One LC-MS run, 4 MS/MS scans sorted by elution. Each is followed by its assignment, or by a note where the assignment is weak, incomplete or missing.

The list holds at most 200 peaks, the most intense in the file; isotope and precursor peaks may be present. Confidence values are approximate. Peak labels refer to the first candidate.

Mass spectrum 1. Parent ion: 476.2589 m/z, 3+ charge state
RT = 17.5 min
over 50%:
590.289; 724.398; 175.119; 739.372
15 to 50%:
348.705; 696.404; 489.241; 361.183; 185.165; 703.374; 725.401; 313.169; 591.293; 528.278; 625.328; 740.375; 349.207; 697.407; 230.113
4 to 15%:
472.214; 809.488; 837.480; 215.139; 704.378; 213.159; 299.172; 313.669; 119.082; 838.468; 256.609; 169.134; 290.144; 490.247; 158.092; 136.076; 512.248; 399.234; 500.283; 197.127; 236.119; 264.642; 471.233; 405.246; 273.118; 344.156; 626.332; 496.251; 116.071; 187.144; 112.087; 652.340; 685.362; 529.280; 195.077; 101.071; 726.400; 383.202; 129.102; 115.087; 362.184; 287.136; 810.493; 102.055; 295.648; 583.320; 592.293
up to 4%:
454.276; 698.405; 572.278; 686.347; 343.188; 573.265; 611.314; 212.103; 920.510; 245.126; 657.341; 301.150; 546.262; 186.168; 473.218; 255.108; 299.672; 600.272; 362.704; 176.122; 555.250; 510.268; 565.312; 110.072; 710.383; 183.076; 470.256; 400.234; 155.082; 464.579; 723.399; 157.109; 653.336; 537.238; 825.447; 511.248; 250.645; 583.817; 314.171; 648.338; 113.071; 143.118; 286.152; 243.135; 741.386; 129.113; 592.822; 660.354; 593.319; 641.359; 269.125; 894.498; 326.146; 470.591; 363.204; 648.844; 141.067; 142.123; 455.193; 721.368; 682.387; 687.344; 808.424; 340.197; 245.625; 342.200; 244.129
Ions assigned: none
Match: unknown

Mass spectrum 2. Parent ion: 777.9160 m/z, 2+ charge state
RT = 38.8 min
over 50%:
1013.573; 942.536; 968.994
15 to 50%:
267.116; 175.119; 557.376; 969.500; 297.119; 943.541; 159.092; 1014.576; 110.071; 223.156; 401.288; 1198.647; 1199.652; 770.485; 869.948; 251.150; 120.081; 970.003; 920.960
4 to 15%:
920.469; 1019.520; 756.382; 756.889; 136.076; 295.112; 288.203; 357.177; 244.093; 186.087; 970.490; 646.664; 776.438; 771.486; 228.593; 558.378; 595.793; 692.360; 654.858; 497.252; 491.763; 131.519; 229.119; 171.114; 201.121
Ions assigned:
- y1 +R, 175.12
- y2 +L, 288.20
- y3 +L, 401.29
- y5 +GV, 557.38
- y7 +NV, 770.49
- y9 +GD, 942.54
- y10 +A, 1013.57
- y12 +GQ, 1198.65
- b2 +LD, 229.12
- b3 +Q, 357.18
- y13-H2O++, 654.86
- a2, 201.12
- internal-QG, 186.09
- internal-DQ, 244.09
- y5 isotope, 558.38
- y7 isotope, 771.49
- y9 isotope, 943.54
- y10 isotope, 1014.58
- y12 isotope, 1199.65
Match: LDQGQAGDNVGVLLR (high)
Theoretical neutral mass: 1553.8162 Da; Protein match: Elongation factor Tu (tufA, Q99QM0); Protein positions: 268-282; Order taken from the database: L1-D2, G4-Q5, G7-D8, N9-V10, G11-V12

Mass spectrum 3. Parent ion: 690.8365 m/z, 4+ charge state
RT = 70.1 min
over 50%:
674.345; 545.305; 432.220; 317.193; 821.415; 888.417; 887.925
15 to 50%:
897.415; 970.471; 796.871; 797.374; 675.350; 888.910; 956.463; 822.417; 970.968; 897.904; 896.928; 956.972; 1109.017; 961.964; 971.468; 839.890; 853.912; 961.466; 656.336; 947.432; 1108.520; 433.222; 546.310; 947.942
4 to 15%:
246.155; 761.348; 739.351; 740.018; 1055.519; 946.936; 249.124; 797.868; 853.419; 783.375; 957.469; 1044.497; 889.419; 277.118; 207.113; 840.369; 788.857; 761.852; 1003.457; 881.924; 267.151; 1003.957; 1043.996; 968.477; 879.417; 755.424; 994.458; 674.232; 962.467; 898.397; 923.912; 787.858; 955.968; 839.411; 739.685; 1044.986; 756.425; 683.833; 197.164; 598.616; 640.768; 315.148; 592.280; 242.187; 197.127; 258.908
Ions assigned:
- y2 +AR, 246.16
- y3 +A, 317.19
- y4 +D, 432.22
- y5 +L, 545.31
- y6 +E, 674.35
- y7 +F, 821.42
- y8 +F, 968.48
- y9 +S, 1055.52
- y17++, 946.94
- y18++ +L, 1003.46
- b2 +KI, 242.19
- b6, 755.42
- b13++, 761.35
- b14++ +A, 796.87
- b15++ +L, 853.42
- b16++ +S, 896.93
- b17++ +F, 970.47
- b18++ +F, 1044.00
- b19++ +E, 1108.52
- y6-H2O, 656.34
- y18-H2O++, 994.46
- b14-H2O++, 787.86
- b16-H2O++, 887.93
- b17-H2O++, 961.47
- internal-FE-CO, 249.12
- internal-FE, 277.12
- internal-QW, 315.15
- y4 isotope, 433.22
- y5 isotope, 546.31
- y6 isotope, 675.35
- b6 isotope, 756.43
- b13++ isotope, 761.85
- b14++ isotope, 797.37
- y7 isotope, 822.42
- y17++ isotope, 947.43
- b17-H2O++ isotope, 961.96
- b17-H2O++ 2nd isotope, 962.47
- b17++ isotope, 970.97
- b17++ 2nd isotope, 971.47
- y18++ isotope, 1003.96
- b18++ isotope, 1044.50
- b19++ isotope, 1109.02
Match: KIAQWQLVDSNAEALSFFELDAAR with a calcium ion in place of two protons (+37.947 Da) (unlocalised) (fairly high)
Protein match: Soluble lytic murein transglycosylase SdpA (sdpA, A0A0H3C7P1); Protein positions: 88-111

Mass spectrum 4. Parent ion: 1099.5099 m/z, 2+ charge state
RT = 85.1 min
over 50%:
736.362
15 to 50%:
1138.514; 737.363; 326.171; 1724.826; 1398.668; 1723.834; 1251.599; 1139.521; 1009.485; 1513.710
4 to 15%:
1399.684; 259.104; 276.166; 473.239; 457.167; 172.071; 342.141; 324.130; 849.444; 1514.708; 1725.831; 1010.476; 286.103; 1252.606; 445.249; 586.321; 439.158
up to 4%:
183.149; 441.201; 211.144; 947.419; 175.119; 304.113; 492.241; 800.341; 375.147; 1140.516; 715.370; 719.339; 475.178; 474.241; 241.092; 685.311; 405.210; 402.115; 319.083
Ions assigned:
- y1 +R, 175.12
- y2 +T, 276.17
- y3 +E, 405.21
- y4 +S, 492.24
- y6 +PF, 736.36
- y7 +I, 849.44
- y8 +C(+57.02), 1009.49
- y9 +E, 1138.51
- y10 +I, 1251.60
- y11 +F, 1398.67
- y12 +D, 1513.71
- y14 +PL, 1723.83
- b2 +(+43.01)-GA, 172.07
- b3 +S, 259.10
- b5 +TD, 475.18
- b7 +PL, 685.31
- b8 +D, 800.34
- b9 +F, 947.42
- y6-NH3, 719.34
- b3-H2O, 241.09
- b4-H2O, 342.14
- b5-H2O, 457.17
- internal-PL-CO, 183.15
- internal-PL, 211.14
- internal-STD-H2O, 286.10
- internal-STD, 304.11
- internal-DPL, 326.17
- internal-DPLD, 441.20
- internal-PLDF, 473.24
- internal-PLDFI, 586.32
- internal-PLDFIE, 715.37
- internal-PLDF isotope, 474.24
- y6 isotope, 737.36
- y9 isotope, 1139.52
- y9 2nd isotope, 1140.52
- y10 isotope, 1252.61
- y12 isotope, 1514.71
- y14 isotope, 1724.83
- y14 2nd isotope, 1725.83
Match: (+43.01)-GASTDPLDFIEC(+57.02)IPFSETR (fairly high)
Theoretical neutral mass: 2196.9997 Da; Protein match: Soluble lytic murein transglycosylase SdpA (sdpA, A0A0H3C7P1); Protein positions: 630-648; Order taken from the database: G1-A2, T4-D5, P6-L7, P14-F15

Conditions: The sample was taken from Caulobacter vibrioides. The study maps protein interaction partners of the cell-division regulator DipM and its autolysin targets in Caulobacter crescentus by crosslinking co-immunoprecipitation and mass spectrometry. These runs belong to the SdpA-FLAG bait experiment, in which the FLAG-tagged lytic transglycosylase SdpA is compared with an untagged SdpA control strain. Proteolytic enzyme: trypsin. Fragment spectra were generated by HCD and measured on Q Exactive Plus.